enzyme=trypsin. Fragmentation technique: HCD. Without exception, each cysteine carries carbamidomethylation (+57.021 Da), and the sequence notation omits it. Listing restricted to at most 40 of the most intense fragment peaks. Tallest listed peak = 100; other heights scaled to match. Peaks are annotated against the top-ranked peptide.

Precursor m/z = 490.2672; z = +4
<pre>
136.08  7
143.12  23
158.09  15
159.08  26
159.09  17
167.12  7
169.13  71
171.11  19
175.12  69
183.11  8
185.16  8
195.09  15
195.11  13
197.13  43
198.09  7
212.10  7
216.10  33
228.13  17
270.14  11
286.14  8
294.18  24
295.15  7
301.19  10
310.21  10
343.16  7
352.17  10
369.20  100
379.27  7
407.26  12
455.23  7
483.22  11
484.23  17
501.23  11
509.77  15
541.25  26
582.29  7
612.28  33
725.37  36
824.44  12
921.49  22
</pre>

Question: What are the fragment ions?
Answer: {"143.12": "internal GL-CO", "158.09": "y1-NH3", "159.08": "b2", "167.12": "internal PP-CO", "169.13": "internal PV-CO", "171.11": "internal GL", "175.12": "y1", "195.09": "internal GH", "195.11": "internal PP", "197.13": "internal PV", "198.09": "b3-H2O", "216.10": "b3", "228.13": "internal GGL", "286.14": "internal LGD", "294.18": "internal PPV", "295.15": "y2-NH3", "310.21": "internal PVL", "343.16": "internal GLGD", "352.17": "y3-NH3", "369.20": "y3", "407.26": "internal LPPV", "483.22": "b6-H2O", "484.23": "y4", "501.23": "b6", "509.77": "y10^2", "541.25": "y5", "582.29": "b7-H2O", "612.28": "y6", "725.37": "y7", "824.44": "y8", "921.49": "y9"}

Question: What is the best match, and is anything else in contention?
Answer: {"TGGLGDVLGGLPPVLAGN(deam)GHR": 0.99}